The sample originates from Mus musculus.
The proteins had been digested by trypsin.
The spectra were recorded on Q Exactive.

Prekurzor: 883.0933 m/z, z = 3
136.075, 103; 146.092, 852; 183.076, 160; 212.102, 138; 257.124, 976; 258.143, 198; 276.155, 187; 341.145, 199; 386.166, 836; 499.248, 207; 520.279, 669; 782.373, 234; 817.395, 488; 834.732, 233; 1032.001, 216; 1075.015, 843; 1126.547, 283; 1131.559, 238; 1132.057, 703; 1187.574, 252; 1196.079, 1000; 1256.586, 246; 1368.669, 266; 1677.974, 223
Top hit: (cam)-AQELSEWIHQLESEKFDLMEK (35%)
Peak assignments: 276.155 y2+, 520.279 y4+, 782.373 y6+, 1126.547 y9+, 1368.669 y11+, 817.395 y13++, 1075.015 y17++, 1131.559 y18++, 1196.079 y19++, 257.124 b2+, 386.166 b3+, 499.248 b4+, 258.143 y2-H2O+, 1187.574 y19-NH3++